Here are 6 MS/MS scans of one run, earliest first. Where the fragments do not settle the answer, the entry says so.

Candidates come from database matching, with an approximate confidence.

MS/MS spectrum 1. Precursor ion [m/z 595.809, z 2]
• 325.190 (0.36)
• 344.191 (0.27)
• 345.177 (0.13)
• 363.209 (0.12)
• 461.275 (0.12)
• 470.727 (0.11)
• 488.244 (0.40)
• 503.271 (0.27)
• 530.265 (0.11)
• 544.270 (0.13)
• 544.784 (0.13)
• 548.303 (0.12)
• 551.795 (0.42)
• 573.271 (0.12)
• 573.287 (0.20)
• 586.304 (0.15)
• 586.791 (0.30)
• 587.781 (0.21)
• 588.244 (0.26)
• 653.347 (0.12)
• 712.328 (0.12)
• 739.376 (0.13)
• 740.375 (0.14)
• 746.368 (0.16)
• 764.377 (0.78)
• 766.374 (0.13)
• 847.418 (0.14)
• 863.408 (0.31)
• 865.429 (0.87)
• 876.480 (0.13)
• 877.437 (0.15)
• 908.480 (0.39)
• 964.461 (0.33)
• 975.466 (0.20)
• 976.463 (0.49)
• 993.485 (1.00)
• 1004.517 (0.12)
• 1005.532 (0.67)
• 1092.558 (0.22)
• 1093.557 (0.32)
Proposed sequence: PVQTSESVQSK as its M+1 isotope, probability 0.99
Cleavages seen: 6 of 10
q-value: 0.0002
From protein: NAC-A/B domain-containing protein (EDS130_LOCUS32140, A0A814K839)
Fragment ions:
• 325.190 (0.36) <b3>
• 344.191 (0.27) <y3-18>
• 345.177 (0.13) <y3-17>
• 363.209 (0.12) <unknown>
• 461.275 (0.12) <y4>
• 470.727 (0.11) <unknown>
• 488.244 (0.40) <y9-18(2+)>
• 503.271 (0.27) <unknown>
• 530.265 (0.11) <unknown>
• 544.270 (0.13) <unknown>
• 544.784 (0.13) <unknown>
• 548.303 (0.12) <y5>
• 551.795 (0.42) <unknown>
• 573.271 (0.12) <unknown>
• 573.287 (0.20) <unknown>
• 586.304 (0.15) <precursor-18(2+)>
• 586.791 (0.30) <precursor-17(2+)>
• 587.781 (0.21) <unknown>
• 588.244 (0.26) <unknown>
• 653.347 (0.12) <unknown>
• 712.328 (0.12) <b7-17>
• 739.376 (0.13) <unknown>
• 740.375 (0.14) <unknown>
• 746.368 (0.16) <y7-18>
• 764.377 (0.78) <y7>
• 766.374 (0.13) <unknown>
• 847.418 (0.14) <y8-18>
• 863.408 (0.31) <unknown>
• 865.429 (0.87) <y8>
• 876.480 (0.13) <unknown>
• 877.437 (0.15) <unknown>
• 908.480 (0.39) <unknown>
• 964.461 (0.33) <unknown>
• 975.466 (0.20) <y9-18>
• 976.463 (0.49) <y9-17>
• 993.485 (1.00) <y9>
• 1004.517 (0.12) <unknown>
• 1005.532 (0.67) <unknown>
• 1092.558 (0.22) <y10>
• 1093.557 (0.32) <y10 M+1>

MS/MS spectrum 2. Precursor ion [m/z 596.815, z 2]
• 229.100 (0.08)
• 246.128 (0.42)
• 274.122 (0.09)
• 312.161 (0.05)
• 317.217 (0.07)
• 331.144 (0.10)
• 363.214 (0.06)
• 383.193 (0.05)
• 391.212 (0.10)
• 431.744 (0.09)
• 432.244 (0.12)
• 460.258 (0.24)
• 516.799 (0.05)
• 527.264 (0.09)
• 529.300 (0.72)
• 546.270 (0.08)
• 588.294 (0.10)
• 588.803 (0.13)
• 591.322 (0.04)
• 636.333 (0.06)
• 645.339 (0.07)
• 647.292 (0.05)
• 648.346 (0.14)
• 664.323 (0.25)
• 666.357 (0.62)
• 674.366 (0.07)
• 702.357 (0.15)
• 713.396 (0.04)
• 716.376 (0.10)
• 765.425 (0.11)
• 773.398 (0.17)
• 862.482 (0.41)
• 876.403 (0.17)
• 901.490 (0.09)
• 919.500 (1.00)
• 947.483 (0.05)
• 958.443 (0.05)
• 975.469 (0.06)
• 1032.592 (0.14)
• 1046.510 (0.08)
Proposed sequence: C[Carbamidomethyl]LGPVHPDVAK, probability 0.75
Fragment ions:
• 229.100 (0.08) <unknown>
• 246.128 (0.42) <a2>
• 274.122 (0.09) <b2>
• 312.161 (0.05) <unknown>
• 317.217 (0.07) <y3>
• 331.144 (0.10) <b3>
• 363.214 (0.06) <unknown>
• 383.193 (0.05) <int. PDVA>
• 391.212 (0.10) <unknown>
• 431.744 (0.09) <y8(2+)>
• 432.244 (0.12) <y4>
• 460.258 (0.24) <y9(2+)>
• 516.799 (0.05) <y10(2+)>
• 527.264 (0.09) <b5>
• 529.300 (0.72) <y5>
• 546.270 (0.08) <int. PVHPD>
• 588.294 (0.10) <precursor-17(2+)>
• 588.803 (0.13) <unknown>
• 591.322 (0.04) <unknown>
• 636.333 (0.06) <a6>
• 645.339 (0.07) <int. PVHPDV>
• 647.292 (0.05) <unknown>
• 648.346 (0.14) <y6-18>
• 664.323 (0.25) <b6>
• 666.357 (0.62) <y6>
• 674.366 (0.07) <unknown>
• 702.357 (0.15) <unknown>
• 713.396 (0.04) <unknown>
• 716.376 (0.10) <unknown>
• 765.425 (0.11) <y7>
• 773.398 (0.17) <unknown>
• 862.482 (0.41) <y8>
• 876.403 (0.17) <b8>
• 901.490 (0.09) <y9-18>
• 919.500 (1.00) <y9>
• 947.483 (0.05) <a9>
• 958.443 (0.05) <unknown>
• 975.469 (0.06) <b9>
• 1032.592 (0.14) <y10>
• 1046.510 (0.08) <b10>

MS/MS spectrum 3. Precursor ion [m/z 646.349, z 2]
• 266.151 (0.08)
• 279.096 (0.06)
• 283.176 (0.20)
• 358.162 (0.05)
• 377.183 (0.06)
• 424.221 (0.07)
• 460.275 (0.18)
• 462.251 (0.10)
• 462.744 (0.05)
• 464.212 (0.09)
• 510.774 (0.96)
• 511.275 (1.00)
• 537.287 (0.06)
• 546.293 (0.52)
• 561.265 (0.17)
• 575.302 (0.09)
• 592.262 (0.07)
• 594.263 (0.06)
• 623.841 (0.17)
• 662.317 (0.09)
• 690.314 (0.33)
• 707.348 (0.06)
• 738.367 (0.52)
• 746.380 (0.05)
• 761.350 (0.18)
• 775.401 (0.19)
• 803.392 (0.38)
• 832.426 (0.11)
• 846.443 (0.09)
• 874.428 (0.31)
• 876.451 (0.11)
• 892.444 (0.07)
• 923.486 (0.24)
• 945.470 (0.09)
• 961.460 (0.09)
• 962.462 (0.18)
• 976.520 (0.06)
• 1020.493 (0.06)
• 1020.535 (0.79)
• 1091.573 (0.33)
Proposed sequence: SLAPK[Carbamidomethyl]YDELAK, probability 0.90
Cleavages seen: 7 of 10
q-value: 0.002
Fragment ions:
• 266.151 (0.08) <unknown>
• 279.096 (0.06) <int. YD>
• 283.176 (0.20) <int. PK[Carbamidomethyl]>
• 358.162 (0.05) <int. DEL>
• 377.183 (0.06) <unknown>
• 424.221 (0.07) <unknown>
• 460.275 (0.18) <y4>
• 462.251 (0.10) <y7(2+)>
• 462.744 (0.05) <unknown>
• 464.212 (0.09) <int. K[Carbamidomethyl]YD>
• 510.774 (0.96) <y8(2+)>
• 511.275 (1.00) <y8(2+) M+1>
• 537.287 (0.06) <y9-18(2+)>
• 546.293 (0.52) <y9(2+)>
• 561.265 (0.17) <int. PK[Carbamidomethyl]YD>
• 575.302 (0.09) <y5>
• 592.262 (0.07) <unknown>
• 594.263 (0.06) <unknown>
• 623.841 (0.17) <unknown>
• 662.317 (0.09) <unknown>
• 690.314 (0.33) <int. PK[Carbamidomethyl]YDE>
• 707.348 (0.06) <unknown>
• 738.367 (0.52) <y6>
• 746.380 (0.05) <unknown>
• 761.350 (0.18) <unknown>
• 775.401 (0.19) <unknown>
• 803.392 (0.38) <int. PK[Carbamidomethyl]YDEL>
• 832.426 (0.11) <b7>
• 846.443 (0.09) <unknown>
• 874.428 (0.31) <unknown>
• 876.451 (0.11) <unknown>
• 892.444 (0.07) <unknown>
• 923.486 (0.24) <y7>
• 945.470 (0.09) <unknown>
• 961.460 (0.09) <b8>
• 962.462 (0.18) <unknown>
• 976.520 (0.06) <unknown>
• 1020.493 (0.06) <unknown>
• 1020.535 (0.79) <y8>
• 1091.573 (0.33) <y9>

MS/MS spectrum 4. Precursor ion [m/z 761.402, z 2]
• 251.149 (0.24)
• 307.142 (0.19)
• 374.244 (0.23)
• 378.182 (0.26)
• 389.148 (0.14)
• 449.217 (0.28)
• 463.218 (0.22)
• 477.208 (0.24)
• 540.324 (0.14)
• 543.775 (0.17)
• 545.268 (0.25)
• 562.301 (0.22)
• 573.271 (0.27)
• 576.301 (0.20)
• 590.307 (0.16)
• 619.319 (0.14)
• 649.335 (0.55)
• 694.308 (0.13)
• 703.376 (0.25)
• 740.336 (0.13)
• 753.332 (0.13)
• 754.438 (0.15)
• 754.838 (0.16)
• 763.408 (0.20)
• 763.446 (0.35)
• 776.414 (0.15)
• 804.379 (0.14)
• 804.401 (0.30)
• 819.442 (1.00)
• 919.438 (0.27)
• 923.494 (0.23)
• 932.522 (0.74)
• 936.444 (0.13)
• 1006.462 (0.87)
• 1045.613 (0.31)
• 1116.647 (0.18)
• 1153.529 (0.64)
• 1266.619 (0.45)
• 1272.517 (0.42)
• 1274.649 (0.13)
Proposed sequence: YGANAILGISIAAC[Carbamidomethyl]K, probability 0.75
Fragment ions:
• 251.149 (0.24) <unknown>
• 307.142 (0.19) <y2>
• 374.244 (0.23) <unknown>
• 378.182 (0.26) <y3>
• 389.148 (0.14) <b4-17>
• 449.217 (0.28) <y4>
• 463.218 (0.22) <unknown>
• 477.208 (0.24) <b5>
• 540.324 (0.14) <unknown>
• 543.775 (0.17) <unknown>
• 545.268 (0.25) <y5-17>
• 562.301 (0.22) <y5>
• 573.271 (0.27) <b6-17>
• 576.301 (0.20) <unknown>
• 590.307 (0.16) <unknown>
• 619.319 (0.14) <unknown>
• 649.335 (0.55) <y6>
• 694.308 (0.13) <unknown>
• 703.376 (0.25) <b7>
• 740.336 (0.13) <unknown>
• 753.332 (0.13) <unknown>
• 754.438 (0.15) <unknown>
• 754.838 (0.16) <unknown>
• 763.408 (0.20) <unknown>
• 763.446 (0.35) <unknown>
• 776.414 (0.15) <unknown>
• 804.379 (0.14) <unknown>
• 804.401 (0.30) <unknown>
• 819.442 (1.00) <y8>
• 919.438 (0.27) <unknown>
• 923.494 (0.23) <unknown>
• 932.522 (0.74) <y9>
• 936.444 (0.13) <unknown>
• 1006.462 (0.87) <unknown>
• 1045.613 (0.31) <y10>
• 1116.647 (0.18) <y11>
• 1153.529 (0.64) <unknown>
• 1266.619 (0.45) <unknown>
• 1272.517 (0.42) <unknown>
• 1274.649 (0.13) <unknown>

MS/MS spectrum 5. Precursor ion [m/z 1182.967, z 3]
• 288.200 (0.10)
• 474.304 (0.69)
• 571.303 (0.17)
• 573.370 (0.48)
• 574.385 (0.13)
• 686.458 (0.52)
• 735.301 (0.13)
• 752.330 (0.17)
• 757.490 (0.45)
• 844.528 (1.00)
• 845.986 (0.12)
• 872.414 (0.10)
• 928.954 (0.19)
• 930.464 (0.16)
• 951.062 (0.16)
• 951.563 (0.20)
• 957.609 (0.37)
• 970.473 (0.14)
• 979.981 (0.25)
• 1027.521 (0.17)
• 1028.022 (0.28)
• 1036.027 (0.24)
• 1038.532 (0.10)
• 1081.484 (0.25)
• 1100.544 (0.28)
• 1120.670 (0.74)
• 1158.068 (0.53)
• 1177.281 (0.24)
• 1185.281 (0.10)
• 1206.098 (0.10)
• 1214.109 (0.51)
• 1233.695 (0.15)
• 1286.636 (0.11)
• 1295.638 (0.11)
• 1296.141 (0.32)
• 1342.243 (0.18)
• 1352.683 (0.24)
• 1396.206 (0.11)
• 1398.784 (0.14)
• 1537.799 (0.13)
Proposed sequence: TLMNEYLTDPKPDQPILVDN[Deamidated]IYLSALISVIR as its M+1 isotope, probability 0.35; alternatively TLMNEYLTDPKPDQPILVDNIYLSALISVIR as its M+2 isotope, probability 0.20
Fragment ions for the leading candidate:
• 288.200 (0.10) <y2>
• 474.304 (0.69) <y4>
• 571.303 (0.17) <unknown>
• 573.370 (0.48) <unknown>
• 574.385 (0.13) <unknown>
• 686.458 (0.52) <unknown>
• 735.301 (0.13) <b6-17>
• 752.330 (0.17) <b6>
• 757.490 (0.45) <unknown>
• 844.528 (1.00) <unknown>
• 845.986 (0.12) <unknown>
• 872.414 (0.10) <b15(2+)>
• 928.954 (0.19) <b16(2+)>
• 930.464 (0.16) <unknown>
• 951.062 (0.16) <unknown>
• 951.563 (0.20) <unknown>
• 957.609 (0.37) <unknown>
• 970.473 (0.14) <unknown>
• 979.981 (0.25) <unknown>
• 1027.521 (0.17) <unknown>
• 1028.022 (0.28) <unknown>
• 1036.027 (0.24) <unknown>
• 1038.532 (0.10) <unknown>
• 1081.484 (0.25) <b9>
• 1100.544 (0.28) <unknown>
• 1120.670 (0.74) <unknown>
• 1158.068 (0.53) <unknown>
• 1177.281 (0.24) <unknown>
• 1185.281 (0.10) <unknown>
• 1206.098 (0.10) <unknown>
• 1214.109 (0.51) <unknown>
• 1233.695 (0.15) <unknown>
• 1286.636 (0.11) <unknown>
• 1295.638 (0.11) <unknown>
• 1296.141 (0.32) <unknown>
• 1342.243 (0.18) <unknown>
• 1352.683 (0.24) <unknown>
• 1396.206 (0.11) <unknown>
• 1398.784 (0.14) <unknown>
• 1537.799 (0.13) <unknown>

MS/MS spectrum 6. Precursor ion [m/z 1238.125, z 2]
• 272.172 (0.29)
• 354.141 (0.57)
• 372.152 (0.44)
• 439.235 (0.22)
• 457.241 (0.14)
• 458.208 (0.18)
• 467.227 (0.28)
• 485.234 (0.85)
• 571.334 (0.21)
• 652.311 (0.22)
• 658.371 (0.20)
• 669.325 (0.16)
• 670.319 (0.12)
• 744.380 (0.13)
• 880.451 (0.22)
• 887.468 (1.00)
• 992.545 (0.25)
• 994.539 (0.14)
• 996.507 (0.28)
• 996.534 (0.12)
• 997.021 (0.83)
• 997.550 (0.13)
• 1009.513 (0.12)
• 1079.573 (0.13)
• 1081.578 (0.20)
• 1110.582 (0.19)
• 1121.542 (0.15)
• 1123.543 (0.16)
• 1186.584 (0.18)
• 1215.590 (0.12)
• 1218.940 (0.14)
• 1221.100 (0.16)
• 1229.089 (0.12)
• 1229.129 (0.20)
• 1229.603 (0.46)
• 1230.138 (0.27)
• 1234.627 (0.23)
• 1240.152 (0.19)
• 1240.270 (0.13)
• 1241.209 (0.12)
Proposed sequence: FYFIGDEDLLEMIGNSNNLLR as its M+2 isotope, probability 0.35; alternatively FYFIGDEDLLEMIGNSNNLIR as its M+2 isotope, probability 0.15; alternatively HSKAIGIDLGTTYSC[Carbamidomethyl]VGVFQHGK, probability 0.05
Fragment ions for the leading candidate:
• 272.172 (0.29) <unknown>
• 354.141 (0.57) <unknown>
• 372.152 (0.44) <unknown>
• 439.235 (0.22) <unknown>
• 457.241 (0.14) <unknown>
• 458.208 (0.18) <b3>
• 467.227 (0.28) <unknown>
• 485.234 (0.85) <unknown>
• 571.334 (0.21) <unknown>
• 652.311 (0.22) <unknown>
• 658.371 (0.20) <unknown>
• 669.325 (0.16) <unknown>
• 670.319 (0.12) <unknown>
• 744.380 (0.13) <unknown>
• 880.451 (0.22) <unknown>
• 887.468 (1.00) <y8>
• 992.545 (0.25) <unknown>
• 994.539 (0.14) <unknown>
• 996.507 (0.28) <unknown>
• 996.534 (0.12) <unknown>
• 997.021 (0.83) <unknown>
• 997.550 (0.13) <unknown>
• 1009.513 (0.12) <unknown>
• 1079.573 (0.13) <unknown>
• 1081.578 (0.20) <unknown>
• 1110.582 (0.19) <unknown>
• 1121.542 (0.15) <unknown>
• 1123.543 (0.16) <unknown>
• 1186.584 (0.18) <unknown>
• 1215.590 (0.12) <unknown>
• 1218.940 (0.14) <unknown>
• 1221.100 (0.16) <unknown>
• 1229.089 (0.12) <unknown>
• 1229.129 (0.20) <unknown>
• 1229.603 (0.46) <unknown>
• 1230.138 (0.27) <unknown>
• 1234.627 (0.23) <unknown>
• 1240.152 (0.19) <unknown>
• 1240.270 (0.13) <unknown>
• 1241.209 (0.12) <unknown>

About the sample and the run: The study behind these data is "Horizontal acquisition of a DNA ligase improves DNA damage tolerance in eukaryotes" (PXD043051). The biological material was derived from Adineta vaga. Conditions of this sample: material: whole animal soluble protein extract. Proteolysis: trypsin. Spectra from timsTOF Pro.